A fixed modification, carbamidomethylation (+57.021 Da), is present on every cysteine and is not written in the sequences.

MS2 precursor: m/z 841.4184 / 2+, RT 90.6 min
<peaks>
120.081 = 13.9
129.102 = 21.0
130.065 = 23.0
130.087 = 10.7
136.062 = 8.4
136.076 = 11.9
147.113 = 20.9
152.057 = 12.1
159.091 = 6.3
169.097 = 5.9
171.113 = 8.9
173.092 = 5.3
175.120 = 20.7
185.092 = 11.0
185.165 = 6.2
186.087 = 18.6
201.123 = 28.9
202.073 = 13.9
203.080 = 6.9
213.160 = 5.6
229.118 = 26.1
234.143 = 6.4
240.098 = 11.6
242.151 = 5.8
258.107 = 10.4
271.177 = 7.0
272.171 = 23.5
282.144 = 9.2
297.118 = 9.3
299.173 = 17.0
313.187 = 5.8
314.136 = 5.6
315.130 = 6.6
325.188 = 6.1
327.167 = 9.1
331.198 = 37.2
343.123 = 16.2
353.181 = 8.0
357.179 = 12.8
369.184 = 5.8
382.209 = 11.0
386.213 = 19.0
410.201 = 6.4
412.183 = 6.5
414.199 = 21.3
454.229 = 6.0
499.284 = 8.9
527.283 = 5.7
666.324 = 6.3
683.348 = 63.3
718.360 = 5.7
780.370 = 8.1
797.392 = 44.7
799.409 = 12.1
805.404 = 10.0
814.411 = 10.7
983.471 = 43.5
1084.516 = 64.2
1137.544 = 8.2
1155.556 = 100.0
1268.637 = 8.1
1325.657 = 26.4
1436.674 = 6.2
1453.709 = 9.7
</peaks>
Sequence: VEQGIATWNPAENPR - high
Modified residues: none
Elemental formula: C73H112N22O24
Mass error: +0.2 ppm
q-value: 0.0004
Order not shown by the fragments: V1-E2, P10-E12
Explained peaks:
<peaks>
120.081 = 13.9 <n/a>
129.102 = 21.0 <n/a>
130.065 = 23.0 <n/a>
130.087 = 10.7 <n/a>
136.062 = 8.4 <n/a>
136.076 = 11.9 <n/a>
147.113 = 20.9 <n/a>
152.057 = 12.1 <n/a>
159.091 = 6.3 <imm(W)>
169.097 = 5.9 <internal PA>
171.113 = 8.9 <internal GI>
173.092 = 5.3 <internal AT>
175.120 = 20.7 <y1>
185.092 = 11.0 <n/a>
185.165 = 6.2 <n/a>
186.087 = 18.6 <internal QG>
201.123 = 28.9 <a2>
202.073 = 13.9 <n/a>
203.080 = 6.9 <n/a>
213.160 = 5.6 <n/a>
229.118 = 26.1 <b2>
234.143 = 6.4 <n/a>
240.098 = 11.6 <internal EQ-18>
242.151 = 5.8 <internal GIA>
258.107 = 10.4 <internal EQ>
271.177 = 7.0 <n/a>
272.171 = 23.5 <y2>
282.144 = 9.2 <n/a>
297.118 = 9.3 <internal EQG-18>
299.173 = 17.0 <internal QGI>
313.187 = 5.8 <n/a>
314.136 = 5.6 <n/a>
315.130 = 6.6 <internal EQG>
325.188 = 6.1 <n/a>
327.167 = 9.1 <n/a>
331.198 = 37.2 <n/a>
343.123 = 16.2 <n/a>
353.181 = 8.0 <n/a>
357.179 = 12.8 <b3>
369.184 = 5.8 <y3-17>
382.209 = 11.0 <n/a>
386.213 = 19.0 <y3>
410.201 = 6.4 <n/a>
412.183 = 6.5 <internal NPAE>
414.199 = 21.3 <b4>
454.229 = 6.0 <n/a>
499.284 = 8.9 <n/a>
527.283 = 5.7 <b5>
666.324 = 6.3 <y6-17>
683.348 = 63.3 <y6>
718.360 = 5.7 <y13-18^2+>
780.370 = 8.1 <y7-17>
797.392 = 44.7 <y7>
799.409 = 12.1 <n/a>
805.404 = 10.0 <n/a>
814.411 = 10.7 <n/a>
983.471 = 43.5 <y8>
1084.516 = 64.2 <y9>
1137.544 = 8.2 <y10-18>
1155.556 = 100.0 <y10>
1268.637 = 8.1 <y11>
1325.657 = 26.4 <y12>
1436.674 = 6.2 <y13-17>
1453.709 = 9.7 <y13>
</peaks>

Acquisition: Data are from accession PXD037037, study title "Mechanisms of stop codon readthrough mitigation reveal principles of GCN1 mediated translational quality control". Species listed for the study: Caenorhabditis elegans and Homo sapiens. Proteins were digested with trypsin. MS2 spectra: HCD, acquired on Q Exactive HF.